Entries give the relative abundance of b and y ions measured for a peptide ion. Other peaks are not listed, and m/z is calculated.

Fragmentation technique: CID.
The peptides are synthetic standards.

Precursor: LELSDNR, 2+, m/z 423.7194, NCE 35
(175.12,1) [y1]
(243.13,52) [b2]
(246.11,1) [y4++]
(289.16,11) [y2]
(302.66,2) [y5++]
(356.22,9) [b3]
(367.18,1) [y6++]
(404.19,4) [y3]
(443.25,2) [b4]
(491.22,25) [y4]
(558.28,8) [b5]
(604.30,100) [y5]
(672.32,1) [b6]
(733.35,4) [y6]

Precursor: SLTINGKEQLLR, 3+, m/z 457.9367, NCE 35
(175.12,1) [y1]
(201.12,8) [b2]
(201.15,8) [y3++]
(265.18,1) [y4++]
(288.20,2) [y2]
(302.17,3) [b3]
(329.70,1) [y5++]
(357.71,1) [b7++]
(393.75,1) [y6++]
(401.29,2) [y3]
(415.26,1) [b4]
(422.23,5) [b8++]
(422.26,5) [y7++]
(479.28,17) [y8++]
(486.26,1) [b9++]
(529.30,1) [b5]
(529.35,1) [y4]
(535.82,14) [y9++]
(542.80,1) [b10++]
(586.32,100) [b6]
(586.34,100) [y10++]
(599.35,1) [b11++]
(642.89,1) [y11++]
(658.39,1) [y5]
(714.41,1) [b7]
(786.48,1) [y6]
(843.46,1) [b8]
(843.50,1) [y7]
(957.55,1) [y8]
(971.52,1) [b9]

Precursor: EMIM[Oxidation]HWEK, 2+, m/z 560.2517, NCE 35
(261.09,100) [b2]
(276.16,15) [y2]
(300.15,3) [y4++]
(373.67,21) [y5++]
(374.17,21) [b3]
(430.21,51) [y6++]
(462.23,56) [y3]
(487.20,1) [b7++]
(495.73,25) [y7++]
(521.21,9) [b4]
(599.29,67) [y4]
(658.27,15) [b5]
(746.33,65) [y5]
(844.35,17) [b6]
(859.41,55) [y6]
(973.39,37) [b7]
(990.45,1) [y7]

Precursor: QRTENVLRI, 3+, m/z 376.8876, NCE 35
(132.10,2) [y1]
(143.09,1) [b2++]
(201.15,2) [y3++]
(250.68,6) [y4++]
(258.13,4) [b4++]
(285.17,1) [b2]
(288.20,19) [y2]
(307.70,8) [y5++]
(315.15,14) [b5++]
(364.69,24) [b6++]
(372.22,1) [y6++]
(386.21,1) [b3]
(401.29,100) [y3]
(421.23,2) [b7++]
(422.75,2) [y7++]
(499.28,6) [b8++]
(500.36,18) [y4]
(515.26,8) [b4]
(614.40,6) [y5]
(629.30,15) [b5]
(728.37,1) [b6]
(743.44,1) [y6]

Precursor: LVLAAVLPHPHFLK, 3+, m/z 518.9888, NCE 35
(147.11,1) [y1]
(204.14,1) [y3++]
(213.16,17) [b2]
(260.20,1) [y2]
(321.19,1) [y5++]
(326.24,5) [b3]
(389.72,1) [y6++]
(397.28,4) [b4]
(407.27,1) [y3]
(438.25,6) [y7++]
(457.79,1) [b9++]
(468.32,4) [b5]
(494.79,3) [y8++]
(506.32,1) [b10++]
(544.32,12) [y4]
(567.39,2) [b6]
(574.85,1) [b11++]
(579.84,14) [y10++]
(615.36,19) [y11++]
(641.38,1) [y5]
(648.38,2) [b12++]
(671.90,100) [y12++]
(680.47,1) [b7]
(704.93,1) [b13++]
(721.44,6) [y13++]
(777.52,1) [b8]
(778.44,1) [y6]
(875.49,2) [y7]
(914.58,1) [b9]
(988.57,1) [y8]
(1011.63,1) [b10]
(1087.64,1) [y9]

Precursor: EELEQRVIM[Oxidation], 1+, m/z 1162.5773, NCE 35
(378.21,1) [y3]
(501.22,1) [b4]
(534.31,1) [y4]
(629.28,1) [b5]
(662.37,46) [y5]
(785.38,27) [b6]
(791.41,1) [y6]
(884.45,16) [b7]
(904.49,49) [y7]
(997.53,100) [b8]
(1033.53,23) [y8]

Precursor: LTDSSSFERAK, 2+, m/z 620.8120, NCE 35
(215.14,12) [b2]
(218.15,3) [y2]
(325.68,1) [y5++]
(330.17,9) [b3]
(369.20,6) [y6++]
(374.25,32) [y3]
(412.72,4) [y7++]
(417.20,8) [b4]
(456.23,90) [y8++]
(503.29,22) [y4]
(504.23,15) [b5]
(512.24,2) [b9++]
(513.75,100) [y9++]
(547.76,8) [b10++]
(564.27,90) [y10++]
(591.26,4) [b6]
(650.36,32) [y5]
(737.39,54) [y6]
(738.33,20) [b7]
(824.43,44) [y7]
(867.37,3) [b8]
(911.46,43) [y8]
(1023.47,9) [b9]
(1026.49,57) [y9]
(1094.51,18) [b10]
(1127.53,6) [y10]

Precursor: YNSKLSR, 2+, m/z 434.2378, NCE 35
(175.12,23) [y1]
(247.12,3) [b4++]
(252.17,2) [y4++]
(262.15,21) [y2]
(278.11,45) [b2]
(295.68,11) [y5++]
(347.18,10) [b6++]
(352.71,51) [y6++]
(365.15,9) [b3]
(375.24,52) [y3]
(493.24,11) [b4]
(503.33,35) [y4]
(590.36,100) [y5]
(606.32,11) [b5]
(693.36,7) [b6]
(704.40,11) [y6]

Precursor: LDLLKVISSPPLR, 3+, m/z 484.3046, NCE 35
(175.12,4) [y1]
(193.13,1) [y3++]
(229.12,27) [b2]
(241.66,36) [y4++]
(285.17,13) [y5++]
(288.20,2) [y2]
(292.19,1) [b5++]
(328.69,8) [y6++]
(342.20,11) [b3]
(385.23,29) [y7++]
(385.26,29) [y3]
(398.27,14) [b7++]
(434.77,1) [y8++]
(441.79,6) [b8++]
(455.29,9) [b4]
(482.31,1) [y4]
(498.81,18) [y9++]
(555.36,47) [y10++]
(569.34,18) [y5]
(582.36,1) [b11++]
(583.38,1) [b5]
(611.90,100) [y11++]
(656.37,30) [y6]
(669.41,38) [y12++]
(682.45,10) [b6]
(769.46,4) [y7]
(795.53,14) [b7]
(868.53,1) [y8]
(882.57,7) [b8]
(969.60,8) [b9]
(1163.70,1) [b11]

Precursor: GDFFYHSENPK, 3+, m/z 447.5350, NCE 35
(173.06,6) [b2]
(179.61,1) [y3++]
(244.13,1) [y4++]
(244.17,1) [y2]
(287.65,1) [y5++]
(320.12,2) [b3]
(356.17,2) [y6++]
(358.21,1) [y3]
(384.16,1) [b6++]
(437.71,44) [y7++]
(467.19,1) [b4]
(487.25,1) [y4]
(492.20,1) [b8++]
(511.24,14) [y8++]
(549.22,1) [b9++]
(574.28,1) [y5]
(584.77,100) [y9++]
(597.75,1) [b10++]
(630.26,1) [b5]
(642.29,1) [y10++]
(711.34,1) [y6]
(874.41,1) [y7]

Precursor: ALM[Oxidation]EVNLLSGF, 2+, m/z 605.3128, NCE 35
(166.09,1) [y1]
(185.13,2) [b2]
(223.11,10) [y2]
(310.14,25) [y3]
(332.16,2) [b3]
(423.22,24) [y4]
(461.21,6) [b4]
(536.31,42) [y5]
(560.27,100) [b5]
(650.35,99) [y6]
(674.32,34) [b6]
(749.42,3) [y7]
(787.40,28) [b7]
(878.46,4) [y8]
(900.49,51) [b8]
(987.52,17) [b9]
(1025.50,9) [y9]
(1044.54,18) [b10]

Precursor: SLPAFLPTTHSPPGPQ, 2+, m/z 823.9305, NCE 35
(244.13,1) [y2]
(298.18,1) [b3]
(301.15,1) [y3]
(369.21,1) [b4]
(398.20,4) [y4]
(461.22,1) [y9++]
(495.26,9) [y5]
(509.75,1) [y10++]
(516.28,4) [b5]
(566.29,1) [y11++]
(576.81,1) [b11++]
(582.29,4) [y6]
(625.33,1) [b12++]
(629.37,9) [b6]
(639.83,1) [y12++]
(675.35,1) [y13++]
(702.37,1) [b14++]
(719.35,2) [y7]
(723.87,100) [y14++]
(726.42,1) [b7]
(750.90,2) [b15++]
(780.41,1) [y15++]
(827.47,1) [b8]
(921.44,1) [y9]
(928.51,1) [b9]
(1018.50,60) [y10]
(1065.57,3) [b10]
(1131.58,13) [y11]
(1152.60,8) [b11]
(1249.66,3) [b12]
(1278.65,3) [y12]
(1346.71,1) [b13]
(1349.68,1) [y13]
(1403.73,4) [b14]
(1446.74,1) [y14]
(1500.78,1) [b15]